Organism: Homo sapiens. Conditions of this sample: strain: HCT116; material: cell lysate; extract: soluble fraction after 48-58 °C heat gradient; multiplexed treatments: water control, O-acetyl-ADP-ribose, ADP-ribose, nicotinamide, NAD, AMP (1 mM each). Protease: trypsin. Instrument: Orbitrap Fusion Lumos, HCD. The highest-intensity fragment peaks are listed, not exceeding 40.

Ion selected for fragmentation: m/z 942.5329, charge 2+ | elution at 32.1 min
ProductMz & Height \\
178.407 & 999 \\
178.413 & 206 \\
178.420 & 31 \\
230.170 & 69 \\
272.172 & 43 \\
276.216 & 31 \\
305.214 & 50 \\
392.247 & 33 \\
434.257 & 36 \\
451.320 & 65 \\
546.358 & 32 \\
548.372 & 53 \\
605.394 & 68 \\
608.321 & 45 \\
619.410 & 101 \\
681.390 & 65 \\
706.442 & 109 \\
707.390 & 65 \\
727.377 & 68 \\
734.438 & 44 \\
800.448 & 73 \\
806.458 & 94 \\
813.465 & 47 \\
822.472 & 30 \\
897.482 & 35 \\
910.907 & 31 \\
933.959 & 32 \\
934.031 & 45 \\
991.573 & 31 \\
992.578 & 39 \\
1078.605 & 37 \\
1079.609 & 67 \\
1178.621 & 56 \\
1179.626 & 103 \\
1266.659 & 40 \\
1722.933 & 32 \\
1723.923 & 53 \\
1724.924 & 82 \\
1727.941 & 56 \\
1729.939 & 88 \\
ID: [TMTpro]-SESVVSGLDSPAK[TMTpro]
Confidence: very strong, 98%
Modified residues: a TMTpro tag on the N-terminus and a TMTpro tag on K13 | Molecular formula: C69[13C]14H140N16[15N]4O28 | Theoretical neutral mass: 1883.0497 Da | Precursor mass error: +0.8 ppm | Share of listed intensity explained: 21% | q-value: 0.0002 | Precursor neutral mass: 1883.051 Da
Marked peaks: 305.214 cleaved tag, 392.247 b1, 451.320 y1, 608.321 b3, 619.410 y3, 706.442 y4, 707.390 b4, 806.458 b5, 991.573 y7, 1078.605 y8, 1178.621 b9